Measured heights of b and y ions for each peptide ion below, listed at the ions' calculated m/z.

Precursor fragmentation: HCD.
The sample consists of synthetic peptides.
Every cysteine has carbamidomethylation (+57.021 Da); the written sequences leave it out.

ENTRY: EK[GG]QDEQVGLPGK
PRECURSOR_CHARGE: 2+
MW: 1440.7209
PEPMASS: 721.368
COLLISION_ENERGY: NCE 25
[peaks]
{147.113, 4} <y1>
{204.134, 5} <y2>
{301.187, 100} <y3>
{372.188, 10} <b2>
{414.271, 4} <y4>
{471.293, 20} <y5>
{500.246, 4} <b3>
{570.361, 7} <y6>
{615.273, 1} <b4>
{656.846, 4} <y11(2+)>
{698.420, 5} <y7>
{744.316, 2} <b5>
{827.462, 5} <y8>
{872.374, 1} <b6>
{942.489, 12} <y9>
{971.443, 5} <b7>
{1028.464, 4} <b8>
{1070.548, 20} <y10>
{1141.548, 30} <b9>

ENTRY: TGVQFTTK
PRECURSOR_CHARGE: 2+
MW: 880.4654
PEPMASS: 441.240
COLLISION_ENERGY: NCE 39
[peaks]
{147.113, 72} <y1>
{159.076, 100} <b2>
{248.160, 94} <y2>
{258.145, 8} <b3>
{349.208, 86} <y3>
{386.203, 3} <b4>
{496.277, 57} <y4>
{624.335, 35} <y5>
{723.404, 11} <y6>
{780.425, 24} <y7>

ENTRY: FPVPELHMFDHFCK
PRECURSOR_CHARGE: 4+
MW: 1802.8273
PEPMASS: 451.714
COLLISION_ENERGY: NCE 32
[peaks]
{147.113, 13} <y1>
{245.128, 18} <b2>
{296.139, 14} <y4(2+)>
{307.143, 50} <y2>
{344.197, 4} <b3>
{353.652, 3} <y5(2+)>
{374.493, 9} <y8(3+)>
{412.188, 4} <y9(3+)>
{427.187, 6} <y6(2+)>
{454.212, 36} <y3>
{487.553, 100} <y11(3+)>
{492.707, 14} <y7(2+)>
{561.236, 44} <y8(2+)>
{570.292, 2} <b5>
{591.271, 35} <y4>
{617.778, 33} <y9(2+)>
{682.300, 21} <y10(2+)>
{706.298, 16} <y5>
{730.826, 78} <y11(2+)>
{780.360, 3} <y12(2+)>
{853.366, 29} <y6>
{984.407, 33} <y7>
{1121.466, 14} <y8>
{1234.550, 5} <y9>
{1363.592, 2} <y10>

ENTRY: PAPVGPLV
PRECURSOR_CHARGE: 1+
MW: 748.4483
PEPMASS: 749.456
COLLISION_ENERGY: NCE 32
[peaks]
{169.097, 19} <b2>
{231.170, 3} <y2>
{266.150, 15} <b3>
{328.223, 19} <y3>
{365.218, 20} <b4>
{385.245, 29} <y4>
{422.240, 20} <b5>
{484.313, 4} <y5>
{519.293, 2} <b6>
{581.366, 100} <y6>
{632.377, 10} <b7>
{652.403, 12} <y7>

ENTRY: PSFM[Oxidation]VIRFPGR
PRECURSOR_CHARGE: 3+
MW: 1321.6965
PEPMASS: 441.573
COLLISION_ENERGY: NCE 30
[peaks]
{175.119, 8} <y1>
{185.092, 10} <b2>
{329.193, 6} <y3>
{373.227, 4} <y6(2+)>
{422.761, 6} <y7(2+)>
{476.262, 6} <y4>
{496.279, 6} <y8(2+)>
{569.813, 33} <y9(2+)>
{613.329, 100} <y10(2+)>